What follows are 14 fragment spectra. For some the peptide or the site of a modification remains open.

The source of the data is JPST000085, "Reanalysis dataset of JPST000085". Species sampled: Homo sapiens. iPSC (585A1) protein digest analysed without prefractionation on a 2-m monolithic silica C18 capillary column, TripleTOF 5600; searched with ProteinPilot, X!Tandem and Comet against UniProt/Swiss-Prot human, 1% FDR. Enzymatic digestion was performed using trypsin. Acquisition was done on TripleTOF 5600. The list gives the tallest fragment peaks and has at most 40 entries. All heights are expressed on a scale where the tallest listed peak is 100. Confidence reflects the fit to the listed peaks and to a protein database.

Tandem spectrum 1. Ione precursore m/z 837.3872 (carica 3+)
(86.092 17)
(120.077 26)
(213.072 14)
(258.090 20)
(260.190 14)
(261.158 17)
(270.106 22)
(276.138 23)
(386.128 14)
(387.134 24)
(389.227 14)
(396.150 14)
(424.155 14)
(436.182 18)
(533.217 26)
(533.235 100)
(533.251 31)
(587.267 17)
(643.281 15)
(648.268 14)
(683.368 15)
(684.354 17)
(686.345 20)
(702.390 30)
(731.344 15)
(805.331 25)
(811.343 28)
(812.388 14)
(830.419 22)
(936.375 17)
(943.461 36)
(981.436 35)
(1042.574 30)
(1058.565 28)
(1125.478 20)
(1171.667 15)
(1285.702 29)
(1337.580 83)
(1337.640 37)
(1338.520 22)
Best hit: VLEC(+57.02)LASGIVMPDGSGIYDPC(+57.02)EK [good, 90%]
Calculated mass: 2509.1539 Da
Error: -5.6 ppm
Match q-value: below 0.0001
Protein: Interleukin enhancer-binding factor 3 (ILF3, Q12906)
Residues the ladder does not order: V1-A6, S7-G8, I9-V10, P12-D13, G14-S15, G16-I17, C21-K23
Ion assignments:
(86.092 17) "n/a"
(120.077 26) "n/a"
(213.072 14) "n/a"
(258.090 20) "n/a"
(260.190 14) "n/a"
(261.158 17) "n/a"
(270.106 22) "n/a"
(276.138 23) "n/a"
(386.128 14) "n/a"
(387.134 24) "internal PC(+57.02)E"
(389.227 14) "n/a"
(396.150 14) "n/a"
(424.155 14) "n/a"
(436.182 18) "y3"
(533.217 26) "n/a"
(533.235 100) "y4"
(533.251 31) "n/a"
(587.267 17) "n/a"
(643.281 15) "n/a"
(648.268 14) "y5"
(683.368 15) "n/a"
(684.354 17) "n/a"
(686.345 20) "b6"
(702.390 30) "n/a"
(731.344 15) "n/a"
(805.331 25) "n/a"
(811.343 28) "y6"
(812.388 14) "b8-H2O"
(830.419 22) "b8"
(936.375 17) "n/a"
(943.461 36) "n/a"
(981.436 35) "y8"
(1042.574 30) "b10"
(1058.565 28) "n/a"
(1125.478 20) "y10"
(1171.667 15) "n/a"
(1285.702 29) "n/a"
(1337.580 83) "y12"
(1337.640 37) "n/a"
(1338.520 22) "n/a"

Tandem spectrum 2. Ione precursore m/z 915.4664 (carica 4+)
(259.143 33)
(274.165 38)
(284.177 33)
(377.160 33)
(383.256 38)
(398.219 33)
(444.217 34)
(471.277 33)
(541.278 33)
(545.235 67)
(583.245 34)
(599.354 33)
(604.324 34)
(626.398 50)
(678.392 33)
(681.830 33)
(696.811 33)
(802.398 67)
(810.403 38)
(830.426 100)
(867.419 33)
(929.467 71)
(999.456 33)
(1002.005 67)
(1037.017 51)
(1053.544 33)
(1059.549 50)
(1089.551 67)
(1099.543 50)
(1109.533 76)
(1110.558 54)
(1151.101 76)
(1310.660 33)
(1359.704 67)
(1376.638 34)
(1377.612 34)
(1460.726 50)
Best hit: RAPC(+57.02)FPTVTSLQDLASGAALAATIHC(+57.02)YC(+57.02)PQLLR [tentative, 60%]; or none of these [tentative, 40%]
Ion assignments:
(259.143 33) "n/a"
(274.165 38) "n/a"
(284.177 33) "n/a"
(377.160 33) "n/a"
(383.256 38) "n/a"
(398.219 33) "n/a"
(444.217 34) "n/a"
(471.277 33) "n/a"
(541.278 33) "n/a"
(545.235 67) "n/a"
(583.245 34) "n/a"
(599.354 33) "n/a"
(604.324 34) "n/a"
(626.398 50) "y5"
(678.392 33) "n/a"
(681.830 33) "n/a"
(696.811 33) "n/a"
(802.398 67) "n/a"
(810.403 38) "y22 3+"
(830.426 100) "n/a"
(867.419 33) "n/a"
(929.467 71) "b8"
(999.456 33) "n/a"
(1002.005 67) "n/a"
(1037.017 51) "y19 2+"
(1053.544 33) "n/a"
(1059.549 50) "n/a"
(1089.551 67) "n/a"
(1099.543 50) "b10-H2O"
(1109.533 76) "y8"
(1110.558 54) "n/a"
(1151.101 76) "n/a"
(1310.660 33) "n/a"
(1359.704 67) "n/a"
(1376.638 34) "n/a"
(1377.612 34) "n/a"
(1460.726 50) "y11"

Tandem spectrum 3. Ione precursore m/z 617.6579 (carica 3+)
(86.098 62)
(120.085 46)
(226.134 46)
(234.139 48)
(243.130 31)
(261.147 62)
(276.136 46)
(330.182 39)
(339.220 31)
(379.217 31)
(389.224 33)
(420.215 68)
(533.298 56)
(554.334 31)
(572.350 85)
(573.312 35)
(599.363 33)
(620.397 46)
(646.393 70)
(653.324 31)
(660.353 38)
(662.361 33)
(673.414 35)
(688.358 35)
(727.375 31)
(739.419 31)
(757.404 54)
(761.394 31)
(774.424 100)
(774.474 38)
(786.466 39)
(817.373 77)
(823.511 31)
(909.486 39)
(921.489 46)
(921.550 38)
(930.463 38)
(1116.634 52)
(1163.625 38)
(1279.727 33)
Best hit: ISVEC(+57.02)VEIFQLLSGEK [good, 90%]
Calculated mass: 1849.9496 Da
Error: +1.3 ppm
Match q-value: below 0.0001
Protein: Nucleolar pre-ribosomal-associated protein 1 (URB1, O60287)
Residues the ladder does not order: I1-V6, Q10-L11, S13-K16
Ion assignments:
(86.098 62) "Imm-L/I"
(120.085 46) "n/a"
(226.134 46) "n/a"
(234.139 48) "n/a"
(243.130 31) "n/a"
(261.147 62) "n/a"
(276.136 46) "n/a"
(330.182 39) "n/a"
(339.220 31) "n/a"
(379.217 31) "n/a"
(389.224 33) "n/a"
(420.215 68) "y4"
(533.298 56) "y5"
(554.334 31) "n/a"
(572.350 85) "n/a"
(573.312 35) "y10-H2O 2+"
(599.363 33) "n/a"
(620.397 46) "n/a"
(646.393 70) "n/a"
(653.324 31) "n/a"
(660.353 38) "n/a"
(662.361 33) "n/a"
(673.414 35) "n/a"
(688.358 35) "n/a"
(727.375 31) "n/a"
(739.419 31) "n/a"
(757.404 54) "y7-NH3"
(761.394 31) "n/a"
(774.424 100) "y7"
(774.474 38) "n/a"
(786.466 39) "n/a"
(817.373 77) "b7"
(823.511 31) "n/a"
(909.486 39) "n/a"
(921.489 46) "y8"
(921.550 38) "n/a"
(930.463 38) "b8"
(1116.634 52) "n/a"
(1163.625 38) "y10"
(1279.727 33) "n/a"

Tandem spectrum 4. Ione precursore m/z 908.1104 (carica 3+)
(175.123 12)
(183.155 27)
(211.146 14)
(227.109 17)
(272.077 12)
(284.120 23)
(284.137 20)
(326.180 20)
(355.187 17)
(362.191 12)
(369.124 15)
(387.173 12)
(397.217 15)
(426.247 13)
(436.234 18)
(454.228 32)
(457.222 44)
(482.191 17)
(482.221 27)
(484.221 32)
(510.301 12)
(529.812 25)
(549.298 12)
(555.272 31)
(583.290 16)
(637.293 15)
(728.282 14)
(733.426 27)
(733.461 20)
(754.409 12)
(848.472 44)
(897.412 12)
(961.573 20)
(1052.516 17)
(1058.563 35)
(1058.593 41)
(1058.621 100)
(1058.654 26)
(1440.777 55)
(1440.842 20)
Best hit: (-17.03)-QC(+57.02)PIMDPAWEAPEGVPIDAIIFGGR [good, 90%]
Calculated mass: 2721.2931 Da
Error: +6.0 ppm
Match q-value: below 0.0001
Protein: Phosphoenolpyruvate carboxykinase [GTP], mitochondrial (PCK2, Q16822)
Residues the ladder does not order: Q1-P3, I4-D6, P7-A11, P12-V15, P16-I17, A19-I21, F22-G24
Ion assignments:
(175.123 12) "y1"
(183.155 27) "n/a"
(211.146 14) "n/a"
(227.109 17) "n/a"
(272.077 12) "n/a"
(284.120 23) "n/a"
(284.137 20) "n/a"
(326.180 20) "n/a"
(355.187 17) "n/a"
(362.191 12) "n/a"
(369.124 15) "b3"
(387.173 12) "n/a"
(397.217 15) "n/a"
(426.247 13) "n/a"
(436.234 18) "y4"
(454.228 32) "n/a"
(457.222 44) "n/a"
(482.191 17) "n/a"
(482.221 27) "n/a"
(484.221 32) "internal PAWE"
(510.301 12) "n/a"
(529.812 25) "y10 2+"
(549.298 12) "n/a"
(555.272 31) "n/a"
(583.290 16) "n/a"
(637.293 15) "n/a"
(728.282 14) "b6"
(733.426 27) "y7"
(733.461 20) "n/a"
(754.409 12) "n/a"
(848.472 44) "y8"
(897.412 12) "n/a"
(961.573 20) "n/a"
(1052.516 17) "n/a"
(1058.563 35) "n/a"
(1058.593 41) "y10"
(1058.621 100) "n/a"
(1058.654 26) "n/a"
(1440.777 55) "y14"
(1440.842 20) "n/a"

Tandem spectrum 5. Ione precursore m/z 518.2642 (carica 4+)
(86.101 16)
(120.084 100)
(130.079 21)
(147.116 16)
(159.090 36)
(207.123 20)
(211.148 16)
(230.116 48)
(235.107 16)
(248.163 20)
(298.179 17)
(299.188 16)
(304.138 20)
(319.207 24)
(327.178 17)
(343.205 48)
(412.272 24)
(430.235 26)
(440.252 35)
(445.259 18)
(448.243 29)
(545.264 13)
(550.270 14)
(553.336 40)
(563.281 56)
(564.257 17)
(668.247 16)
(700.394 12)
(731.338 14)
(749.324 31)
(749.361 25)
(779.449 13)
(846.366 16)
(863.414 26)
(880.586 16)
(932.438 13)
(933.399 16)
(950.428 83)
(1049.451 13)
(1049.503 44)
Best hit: SAALPIFSSFVSNWDEATK [firm, 99%]
Calculated mass: 2069.0106 Da
Error: +8.3 ppm
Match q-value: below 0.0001
Protein: Ribosomal L1 domain-containing protein 1 (RSL1D1, O76021)
Residues the ladder does not order: S1-A3, S8-F10, S12-N13, E16-A17
Ion assignments:
(86.101 16) "n/a"
(120.084 100) "Imm-F"
(130.079 21) "n/a"
(147.116 16) "y1"
(159.090 36) "Imm-W"
(207.123 20) "n/a"
(211.148 16) "n/a"
(230.116 48) "b3"
(235.107 16) "internal FS"
(248.163 20) "y2"
(298.179 17) "n/a"
(299.188 16) "n/a"
(304.138 20) "n/a"
(319.207 24) "n/a"
(327.178 17) "n/a"
(343.205 48) "b4"
(412.272 24) "n/a"
(430.235 26) "y4-H2O"
(440.252 35) "b5"
(445.259 18) "n/a"
(448.243 29) "y4"
(545.264 13) "y5-H2O"
(550.270 14) "n/a"
(553.336 40) "b6"
(563.281 56) "y5"
(564.257 17) "n/a"
(668.247 16) "n/a"
(700.394 12) "b7"
(731.338 14) "y6-H2O"
(749.324 31) "n/a"
(749.361 25) "y6"
(779.449 13) "n/a"
(846.366 16) "y7-NH3"
(863.414 26) "n/a"
(880.586 16) "n/a"
(932.438 13) "n/a"
(933.399 16) "y8-NH3"
(950.428 83) "y8"
(1049.451 13) "n/a"
(1049.503 44) "y9"

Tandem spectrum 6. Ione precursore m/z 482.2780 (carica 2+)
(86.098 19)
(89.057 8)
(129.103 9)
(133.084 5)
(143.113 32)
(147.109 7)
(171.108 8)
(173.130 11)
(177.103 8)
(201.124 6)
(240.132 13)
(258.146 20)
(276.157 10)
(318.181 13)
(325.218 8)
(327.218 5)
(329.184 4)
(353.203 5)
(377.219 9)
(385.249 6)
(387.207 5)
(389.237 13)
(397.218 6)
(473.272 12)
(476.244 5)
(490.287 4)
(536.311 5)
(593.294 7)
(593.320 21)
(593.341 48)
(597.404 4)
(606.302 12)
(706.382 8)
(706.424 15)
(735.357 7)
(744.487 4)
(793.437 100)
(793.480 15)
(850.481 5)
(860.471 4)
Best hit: GLSLGFLEK [firm, 99%]
Calculated mass: 962.5437 Da
Error: -2.3 ppm
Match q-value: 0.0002
Protein: Midasin (MDN1, Q9NU22)
Residues the ladder does not order: G1-L2, E8-K9
Ion assignments:
(86.098 19) "Imm-L/I"
(89.057 8) "n/a"
(129.103 9) "y1-H2O"
(133.084 5) "n/a"
(143.113 32) "n/a"
(147.109 7) "n/a"
(171.108 8) "n/a"
(173.130 11) "internal LS-CO"
(177.103 8) "n/a"
(201.124 6) "internal LS"
(240.132 13) "b3-H2O"
(258.146 20) "b3"
(276.157 10) "y2"
(318.181 13) "internal LGF"
(325.218 8) "n/a"
(327.218 5) "n/a"
(329.184 4) "n/a"
(353.203 5) "n/a"
(377.219 9) "n/a"
(385.249 6) "n/a"
(387.207 5) "n/a"
(389.237 13) "y3"
(397.218 6) "n/a"
(473.272 12) "p-H2O 2+"
(476.244 5) "n/a"
(490.287 4) "n/a"
(536.311 5) "y4"
(593.294 7) "n/a"
(593.320 21) "y5"
(593.341 48) "n/a"
(597.404 4) "n/a"
(606.302 12) "n/a"
(706.382 8) "n/a"
(706.424 15) "y6"
(735.357 7) "n/a"
(744.487 4) "n/a"
(793.437 100) "y7"
(793.480 15) "n/a"
(850.481 5) "n/a"
(860.471 4) "n/a"

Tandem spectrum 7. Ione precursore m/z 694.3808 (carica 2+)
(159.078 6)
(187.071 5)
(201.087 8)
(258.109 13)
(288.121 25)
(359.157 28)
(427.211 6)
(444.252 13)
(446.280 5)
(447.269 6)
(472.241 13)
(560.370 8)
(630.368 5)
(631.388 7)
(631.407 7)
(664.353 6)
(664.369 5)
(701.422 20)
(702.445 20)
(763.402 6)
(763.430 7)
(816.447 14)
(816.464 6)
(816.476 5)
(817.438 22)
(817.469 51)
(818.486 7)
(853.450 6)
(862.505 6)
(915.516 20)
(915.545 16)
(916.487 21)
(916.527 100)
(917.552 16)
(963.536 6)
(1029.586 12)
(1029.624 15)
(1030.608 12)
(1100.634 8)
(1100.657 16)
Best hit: TGEAIVDAALSALR isolated at M+1 [good, 90%]
Calculated mass: 1385.7514 Da
Residues the ladder does not order: T1-G2, A8-L10, S11-R14
Ion assignments:
(159.078 6) "b2"
(187.071 5) "n/a"
(201.087 8) "n/a"
(258.109 13) "internal GEA"
(288.121 25) "b3"
(359.157 28) "b4"
(427.211 6) "n/a"
(444.252 13) "n/a"
(446.280 5) "y4"
(447.269 6) "n/a"
(472.241 13) "b5"
(560.370 8) "n/a"
(630.368 5) "n/a"
(631.388 7) "n/a"
(631.407 7) "n/a"
(664.353 6) "n/a"
(664.369 5) "n/a"
(701.422 20) "y7"
(702.445 20) "n/a"
(763.402 6) "n/a"
(763.430 7) "n/a"
(816.447 14) "n/a"
(816.464 6) "y8"
(816.476 5) "n/a"
(817.438 22) "n/a"
(817.469 51) "y8 M+1"
(818.486 7) "n/a"
(853.450 6) "n/a"
(862.505 6) "n/a"
(915.516 20) "y9"
(915.545 16) "n/a"
(916.487 21) "n/a"
(916.527 100) "y9 M+1"
(917.552 16) "n/a"
(963.536 6) "n/a"
(1029.586 12) "n/a"
(1029.624 15) "n/a"
(1030.608 12) "n/a"
(1100.634 8) "n/a"
(1100.657 16) "n/a"

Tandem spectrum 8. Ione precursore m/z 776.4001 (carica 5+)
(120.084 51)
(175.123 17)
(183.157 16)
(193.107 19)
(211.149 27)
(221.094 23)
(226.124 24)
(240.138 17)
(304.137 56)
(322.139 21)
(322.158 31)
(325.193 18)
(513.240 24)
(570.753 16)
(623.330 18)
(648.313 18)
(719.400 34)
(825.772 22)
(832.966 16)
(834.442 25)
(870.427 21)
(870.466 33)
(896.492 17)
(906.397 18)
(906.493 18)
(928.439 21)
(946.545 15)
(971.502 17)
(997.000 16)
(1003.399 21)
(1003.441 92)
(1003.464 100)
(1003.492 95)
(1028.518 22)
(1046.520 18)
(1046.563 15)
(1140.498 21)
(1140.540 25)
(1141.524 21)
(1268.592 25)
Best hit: GYTLPQGTEVFPLLGSILHDPNIFKHPEEFNPDR [good, 90%]
Calculated mass: 3876.9475 Da
Error: +4.3 ppm
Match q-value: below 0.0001
Protein: Cytochrome P450 2S1 (CYP2S1, Q96SQ9)
Residues the ladder does not order: G1-Y2, L4-V10, F11-D20, P21-F24, F30-R34
Ion assignments:
(120.084 51) "n/a"
(175.123 17) "n/a"
(183.157 16) "n/a"
(193.107 19) "n/a"
(211.149 27) "n/a"
(221.094 23) "b2"
(226.124 24) "n/a"
(240.138 17) "n/a"
(304.137 56) "n/a"
(322.139 21) "b3"
(322.158 31) "n/a"
(325.193 18) "n/a"
(513.240 24) "n/a"
(570.753 16) "y9 2+"
(623.330 18) "n/a"
(648.313 18) "y5"
(719.400 34) "n/a"
(825.772 22) "n/a"
(832.966 16) "n/a"
(834.442 25) "n/a"
(870.427 21) "y14 2+"
(870.466 33) "n/a"
(896.492 17) "n/a"
(906.397 18) "y7"
(906.493 18) "n/a"
(928.439 21) "n/a"
(946.545 15) "n/a"
(971.502 17) "n/a"
(997.000 16) "n/a"
(1003.399 21) "n/a"
(1003.441 92) "y8"
(1003.464 100) "n/a"
(1003.492 95) "n/a"
(1028.518 22) "b10-H2O"
(1046.520 18) "b10"
(1046.563 15) "n/a"
(1140.498 21) "y9"
(1140.540 25) "n/a"
(1141.524 21) "n/a"
(1268.592 25) "y10"

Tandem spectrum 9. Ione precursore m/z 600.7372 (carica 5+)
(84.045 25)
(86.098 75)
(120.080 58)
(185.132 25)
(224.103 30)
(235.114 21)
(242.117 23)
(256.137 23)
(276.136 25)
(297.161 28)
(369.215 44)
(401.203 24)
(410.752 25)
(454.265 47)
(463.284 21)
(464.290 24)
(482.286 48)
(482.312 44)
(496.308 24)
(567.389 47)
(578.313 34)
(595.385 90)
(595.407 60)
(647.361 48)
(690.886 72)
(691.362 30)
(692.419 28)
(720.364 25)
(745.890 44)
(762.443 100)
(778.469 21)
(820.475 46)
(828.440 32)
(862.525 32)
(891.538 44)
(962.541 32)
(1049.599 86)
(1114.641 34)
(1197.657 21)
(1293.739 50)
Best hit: LPSALLPQAPGSVLFQSPFSTVALDTSKK [good, 90%]
Calculated mass: 2998.6379 Da
Error: +3.9 ppm
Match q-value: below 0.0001
Protein: Sal-like protein 4 (SALL4, Q9UJQ4)
Residues the ladder does not order: L1-A4, P7-A9, P10-L14, F15-Q16, P18-F19, T21-V22, A23-L24, T26-K29
Ion assignments:
(84.045 25) "Imm-Q-NH3"
(86.098 75) "Imm-L/I"
(120.080 58) "Imm-F"
(185.132 25) "n/a"
(224.103 30) "internal PGS-H2O"
(235.114 21) "n/a"
(242.117 23) "internal PGS"
(256.137 23) "n/a"
(276.136 25) "internal FQ"
(297.161 28) "n/a"
(369.215 44) "b4"
(401.203 24) "internal ALDT"
(410.752 25) "n/a"
(454.265 47) "internal PGSVL"
(463.284 21) "y4"
(464.290 24) "b5-H2O"
(482.286 48) "n/a"
(482.312 44) "n/a"
(496.308 24) "n/a"
(567.389 47) "a6"
(578.313 34) "y5"
(595.385 90) "b6"
(595.407 60) "n/a"
(647.361 48) "y12 2+"
(690.886 72) "y13 2+"
(691.362 30) "n/a"
(692.419 28) "n/a"
(720.364 25) "n/a"
(745.890 44) "y14-H2O 2+"
(762.443 100) "y7"
(778.469 21) "n/a"
(820.475 46) "n/a"
(828.440 32) "y15 2+"
(862.525 32) "n/a"
(891.538 44) "b9"
(962.541 32) "y9"
(1049.599 86) "y10"
(1114.641 34) "b12-H2O"
(1197.657 21) "n/a"
(1293.739 50) "n/a"

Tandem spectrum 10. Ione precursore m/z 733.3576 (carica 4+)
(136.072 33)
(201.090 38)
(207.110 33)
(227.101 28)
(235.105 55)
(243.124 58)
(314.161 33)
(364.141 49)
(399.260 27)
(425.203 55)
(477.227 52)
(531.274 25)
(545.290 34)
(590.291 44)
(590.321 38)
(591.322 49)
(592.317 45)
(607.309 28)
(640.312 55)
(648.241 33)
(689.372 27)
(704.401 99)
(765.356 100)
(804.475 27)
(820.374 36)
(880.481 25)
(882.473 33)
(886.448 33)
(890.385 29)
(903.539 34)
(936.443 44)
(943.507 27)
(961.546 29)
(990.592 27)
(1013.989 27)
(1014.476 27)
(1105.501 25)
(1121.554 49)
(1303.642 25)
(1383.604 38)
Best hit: YAELLVSQGVVNQPEYEEEISKYDK [good, 90%]
Calculated mass: 2929.4233 Da
Error: -7.5 ppm
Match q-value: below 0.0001
Protein: 2-oxoglutarate dehydrogenase complex component E1 (OGDH, Q02218)
Residues the ladder does not order: Y1-A2, E3-L4, V6-Q8, G9-Q13, P14-E18, E19-K22, Y23-K25
Ion assignments:
(136.072 33) "n/a"
(201.090 38) "n/a"
(207.110 33) "a2"
(227.101 28) "n/a"
(235.105 55) "b2"
(243.124 58) "n/a"
(314.161 33) "n/a"
(364.141 49) "n/a"
(399.260 27) "n/a"
(425.203 55) "y3"
(477.227 52) "b4"
(531.274 25) "n/a"
(545.290 34) "n/a"
(590.291 44) "n/a"
(590.321 38) "b5"
(591.322 49) "n/a"
(592.317 45) "n/a"
(607.309 28) "n/a"
(640.312 55) "n/a"
(648.241 33) "n/a"
(689.372 27) "n/a"
(704.401 99) "n/a"
(765.356 100) "y12 2+"
(804.475 27) "n/a"
(820.374 36) "y13-H2O 2+"
(880.481 25) "n/a"
(882.473 33) "y7"
(886.448 33) "n/a"
(890.385 29) "n/a"
(903.539 34) "n/a"
(936.443 44) "n/a"
(943.507 27) "b9-H2O"
(961.546 29) "n/a"
(990.592 27) "n/a"
(1013.989 27) "y17 2+"
(1014.476 27) "n/a"
(1105.501 25) "n/a"
(1121.554 49) "n/a"
(1303.642 25) "n/a"
(1383.604 38) "n/a"

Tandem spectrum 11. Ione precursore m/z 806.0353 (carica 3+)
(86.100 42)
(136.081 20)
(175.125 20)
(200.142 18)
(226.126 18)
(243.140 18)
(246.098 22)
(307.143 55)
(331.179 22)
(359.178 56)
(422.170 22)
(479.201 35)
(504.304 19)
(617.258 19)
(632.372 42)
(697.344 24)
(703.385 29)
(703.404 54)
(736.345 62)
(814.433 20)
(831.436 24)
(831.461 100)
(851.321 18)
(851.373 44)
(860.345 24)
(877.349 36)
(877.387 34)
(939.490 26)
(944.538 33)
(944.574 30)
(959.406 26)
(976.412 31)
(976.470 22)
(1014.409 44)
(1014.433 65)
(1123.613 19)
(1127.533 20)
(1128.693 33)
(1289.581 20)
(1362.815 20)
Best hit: NLQTC(+57.02)MEVLEALYDGSLGDC(+57.02)K [good, 90%]
Calculated mass: 2415.0756 Da
Error: +3.5 ppm
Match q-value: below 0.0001
Protein: N-alpha-acetyltransferase 15, NatA auxiliary subunit (NAA15, Q9BXJ9)
Residues the ladder does not order: N1-E7, L9-A11, D14-L17, C20-K21
Ion assignments:
(86.100 42) "n/a"
(136.081 20) "n/a"
(175.125 20) "n/a"
(200.142 18) "a2"
(226.126 18) "n/a"
(243.140 18) "n/a"
(246.098 22) "n/a"
(307.143 55) "y2"
(331.179 22) "n/a"
(359.178 56) "n/a"
(422.170 22) "y3"
(479.201 35) "y4"
(504.304 19) "n/a"
(617.258 19) "n/a"
(632.372 42) "n/a"
(697.344 24) "n/a"
(703.385 29) "n/a"
(703.404 54) "n/a"
(736.345 62) "n/a"
(814.433 20) "n/a"
(831.436 24) "n/a"
(831.461 100) "n/a"
(851.321 18) "n/a"
(851.373 44) "y8"
(860.345 24) "b7-NH3"
(877.349 36) "b7"
(877.387 34) "n/a"
(939.490 26) "n/a"
(944.538 33) "n/a"
(944.574 30) "n/a"
(959.406 26) "b8-NH3"
(976.412 31) "b8"
(976.470 22) "n/a"
(1014.409 44) "y9"
(1014.433 65) "n/a"
(1123.613 19) "n/a"
(1127.533 20) "n/a"
(1128.693 33) "n/a"
(1289.581 20) "b11"
(1362.815 20) "n/a"

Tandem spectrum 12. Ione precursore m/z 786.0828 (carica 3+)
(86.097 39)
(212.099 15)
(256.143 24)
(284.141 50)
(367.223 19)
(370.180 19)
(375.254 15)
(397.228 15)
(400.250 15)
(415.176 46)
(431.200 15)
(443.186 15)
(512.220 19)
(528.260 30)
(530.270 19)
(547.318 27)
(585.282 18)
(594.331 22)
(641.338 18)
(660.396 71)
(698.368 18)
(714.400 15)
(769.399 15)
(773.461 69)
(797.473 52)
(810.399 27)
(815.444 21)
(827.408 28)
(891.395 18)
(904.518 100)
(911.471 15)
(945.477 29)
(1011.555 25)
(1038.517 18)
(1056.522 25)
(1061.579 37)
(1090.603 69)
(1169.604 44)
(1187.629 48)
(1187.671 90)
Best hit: LGPVTETETQLPWMLIGETLK [good, 90%]
Calculated mass: 2355.2396 Da
Error: -5.5 ppm
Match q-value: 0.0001
Protein: Small subunit processome component 20 homolog (UTP20, O75691)
Residues the ladder does not order: L1-T7, T9-Q10, G17-K21
Ion assignments:
(86.097 39) "Imm-L/I"
(212.099 15) "n/a"
(256.143 24) "internal PW-CO"
(284.141 50) "internal PW"
(367.223 19) "n/a"
(370.180 19) "n/a"
(375.254 15) "n/a"
(397.228 15) "n/a"
(400.250 15) "n/a"
(415.176 46) "n/a"
(431.200 15) "n/a"
(443.186 15) "n/a"
(512.220 19) "n/a"
(528.260 30) "n/a"
(530.270 19) "n/a"
(547.318 27) "y5"
(585.282 18) "n/a"
(594.331 22) "y10 2+"
(641.338 18) "n/a"
(660.396 71) "y6"
(698.368 18) "b7"
(714.400 15) "n/a"
(769.399 15) "n/a"
(773.461 69) "y7"
(797.473 52) "n/a"
(810.399 27) "n/a"
(815.444 21) "n/a"
(827.408 28) "b8"
(891.395 18) "n/a"
(904.518 100) "y8"
(911.471 15) "n/a"
(945.477 29) "n/a"
(1011.555 25) "n/a"
(1038.517 18) "b10-H2O"
(1056.522 25) "b10"
(1061.579 37) "n/a"
(1090.603 69) "y9"
(1169.604 44) "b11"
(1187.629 48) "y10"
(1187.671 90) "n/a"

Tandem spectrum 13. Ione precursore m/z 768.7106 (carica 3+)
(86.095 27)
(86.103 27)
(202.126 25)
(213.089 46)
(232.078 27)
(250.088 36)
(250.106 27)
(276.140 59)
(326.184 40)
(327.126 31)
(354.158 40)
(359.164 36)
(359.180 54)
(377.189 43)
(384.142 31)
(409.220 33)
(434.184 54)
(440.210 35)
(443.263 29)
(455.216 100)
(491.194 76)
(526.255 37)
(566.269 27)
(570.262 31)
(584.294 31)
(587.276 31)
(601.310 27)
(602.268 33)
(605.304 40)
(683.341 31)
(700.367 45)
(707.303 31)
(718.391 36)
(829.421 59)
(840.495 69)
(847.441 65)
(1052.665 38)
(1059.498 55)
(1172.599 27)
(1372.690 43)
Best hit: FQTIDIEPDIEALLSQGPSC(+57.02)A [good, 90%]
Calculated mass: 2303.0991 Da
Error: +4.7 ppm
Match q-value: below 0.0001
Protein: Glutathione peroxidase 1 (GPX1, P07203)
Residues the ladder does not order: F1-Q2, I4-D5, P8-D9, E11-A12, L13-Q16, P18-S19, C20-A21
Ion assignments:
(86.095 27) "Imm-L/I"
(86.103 27) "n/a"
(202.126 25) "n/a"
(213.089 46) "n/a"
(232.078 27) "y2-H2O"
(250.088 36) "y2"
(250.106 27) "n/a"
(276.140 59) "b2"
(326.184 40) "n/a"
(327.126 31) "n/a"
(354.158 40) "n/a"
(359.164 36) "n/a"
(359.180 54) "b3-H2O"
(377.189 43) "b3"
(384.142 31) "n/a"
(409.220 33) "n/a"
(434.184 54) "y4"
(440.210 35) "n/a"
(443.263 29) "n/a"
(455.216 100) "n/a"
(491.194 76) "y5"
(526.255 37) "n/a"
(566.269 27) "n/a"
(570.262 31) "n/a"
(584.294 31) "n/a"
(587.276 31) "n/a"
(601.310 27) "n/a"
(602.268 33) "n/a"
(605.304 40) "b5"
(683.341 31) "n/a"
(700.367 45) "b6-H2O"
(707.303 31) "n/a"
(718.391 36) "b6"
(829.421 59) "b7-H2O"
(840.495 69) "n/a"
(847.441 65) "b7"
(1052.665 38) "n/a"
(1059.498 55) "b9"
(1172.599 27) "b10"
(1372.690 43) "b12"

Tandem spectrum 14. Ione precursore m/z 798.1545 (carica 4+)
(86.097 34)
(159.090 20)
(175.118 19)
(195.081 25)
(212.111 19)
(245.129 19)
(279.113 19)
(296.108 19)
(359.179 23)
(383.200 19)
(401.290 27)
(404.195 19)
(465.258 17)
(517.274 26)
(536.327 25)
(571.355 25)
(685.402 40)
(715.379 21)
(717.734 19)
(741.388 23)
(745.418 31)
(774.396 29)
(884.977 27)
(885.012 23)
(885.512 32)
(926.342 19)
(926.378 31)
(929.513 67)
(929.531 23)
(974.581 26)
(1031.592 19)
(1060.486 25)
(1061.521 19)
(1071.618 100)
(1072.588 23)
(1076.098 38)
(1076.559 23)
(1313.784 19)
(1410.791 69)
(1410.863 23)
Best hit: C(+57.02)YSDSLAEIPAVDPNFPNKPPLTFDIIR [good, 90%]
Calculated mass: 3188.5852 Da
Error: +1.1 ppm
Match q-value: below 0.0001
Protein: Protein polybromo-1 (PBRM1, Q86U86)
Residues the ladder does not order: C1-E8, P10-D13, P14-F16, N18-K19, P21-D25
Ion assignments:
(86.097 34) "Imm-L/I"
(159.090 20) "n/a"
(175.118 19) "y1"
(195.081 25) "n/a"
(212.111 19) "n/a"
(245.129 19) "n/a"
(279.113 19) "n/a"
(296.108 19) "a2"
(359.179 23) "n/a"
(383.200 19) "n/a"
(401.290 27) "y3"
(404.195 19) "n/a"
(465.258 17) "n/a"
(517.274 26) "n/a"
(536.327 25) "n/a"
(571.355 25) "n/a"
(685.402 40) "n/a"
(715.379 21) "n/a"
(717.734 19) "y19 3+"
(741.388 23) "n/a"
(745.418 31) "n/a"
(774.396 29) "n/a"
(884.977 27) "y15 2+"
(885.012 23) "n/a"
(885.512 32) "n/a"
(926.342 19) "b8"
(926.378 31) "n/a"
(929.513 67) "n/a"
(929.531 23) "n/a"
(974.581 26) "y8"
(1031.592 19) "n/a"
(1060.486 25) "n/a"
(1061.521 19) "n/a"
(1071.618 100) "y9"
(1072.588 23) "n/a"
(1076.098 38) "y19 2+"
(1076.559 23) "n/a"
(1313.784 19) "y11"
(1410.791 69) "y12"
(1410.863 23) "n/a"